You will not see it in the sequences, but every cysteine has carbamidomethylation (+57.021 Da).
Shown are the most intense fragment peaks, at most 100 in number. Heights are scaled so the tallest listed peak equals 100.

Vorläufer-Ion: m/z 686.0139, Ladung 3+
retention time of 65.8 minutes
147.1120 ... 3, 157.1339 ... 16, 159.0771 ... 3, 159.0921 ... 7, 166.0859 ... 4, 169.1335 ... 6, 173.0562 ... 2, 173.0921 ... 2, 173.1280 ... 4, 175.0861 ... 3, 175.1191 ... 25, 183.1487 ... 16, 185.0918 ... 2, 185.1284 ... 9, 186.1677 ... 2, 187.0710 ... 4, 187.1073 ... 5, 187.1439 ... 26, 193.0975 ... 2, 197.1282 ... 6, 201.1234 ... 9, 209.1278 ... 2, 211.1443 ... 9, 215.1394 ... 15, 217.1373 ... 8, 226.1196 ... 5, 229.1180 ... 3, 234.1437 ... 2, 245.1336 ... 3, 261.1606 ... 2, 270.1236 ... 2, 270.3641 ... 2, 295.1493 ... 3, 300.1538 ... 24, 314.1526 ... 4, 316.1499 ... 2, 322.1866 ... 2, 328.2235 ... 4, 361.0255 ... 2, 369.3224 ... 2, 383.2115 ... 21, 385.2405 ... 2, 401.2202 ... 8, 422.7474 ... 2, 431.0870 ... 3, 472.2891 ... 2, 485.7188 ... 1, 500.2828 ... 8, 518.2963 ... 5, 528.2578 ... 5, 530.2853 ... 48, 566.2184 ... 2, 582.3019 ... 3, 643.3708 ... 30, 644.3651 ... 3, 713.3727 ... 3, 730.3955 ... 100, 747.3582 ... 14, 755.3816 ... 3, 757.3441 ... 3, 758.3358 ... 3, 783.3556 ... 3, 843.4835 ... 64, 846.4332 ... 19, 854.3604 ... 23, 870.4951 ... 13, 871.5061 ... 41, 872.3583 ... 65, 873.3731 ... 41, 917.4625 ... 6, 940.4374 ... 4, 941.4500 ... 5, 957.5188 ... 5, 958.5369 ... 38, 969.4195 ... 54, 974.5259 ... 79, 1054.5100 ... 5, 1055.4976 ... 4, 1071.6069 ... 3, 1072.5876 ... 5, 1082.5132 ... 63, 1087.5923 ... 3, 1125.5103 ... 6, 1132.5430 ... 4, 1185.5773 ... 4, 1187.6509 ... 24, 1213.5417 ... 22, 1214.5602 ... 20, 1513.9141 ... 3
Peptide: GEGEREVDPIMLSIFAHR
Est. probability: 99%
Explained intensity: 58% | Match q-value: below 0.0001 | Source protein: 5-oxoprolinase (SMACR_03136, A0A8S8ZXX1) | Location: 769-786 | Organism: Sordaria macrospora | Measured neutral mass: 2055.020 Da
Assignments: a(2) 159.0771 | int(LS-CO) 173.1280 | y(1) 175.1191 | int(PI-CO) 183.1487 | b(2) 187.0710 | int(LS) 201.1234 | int(PI) 211.1443 | int(EV) 229.1180 | int(IF) 261.1606 | y(2)-NH3 295.1493 | y(5) 2+ 322.1866 | y(3) 383.2115 | y(4) 530.2853 | y(5) 643.3708 | y(6)-NH3 713.3727 | y(6) 730.3955 | b(7) 757.3441 | y(7) 843.4835 | b(8)-H2O 854.3604 | b(8) 872.3583 | b(17) 2+ 941.4500 | b(9) 969.4195 | y(8) 974.5259 | a(10) 1054.5100 | b(10) 1082.5132 | y(9) 1087.5923 | b(11) 1213.5417

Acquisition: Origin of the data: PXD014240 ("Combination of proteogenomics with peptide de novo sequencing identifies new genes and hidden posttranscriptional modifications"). Material from Sordaria macrospora was analysed. Sample details: strain: R19027 (wild type); genotype: wild type; genome: PRJNA391581; material: mycelium; time: 7 days; medium: BMM liquid medium; method: trypsin digestion, pH 8. enzyme=trypsin.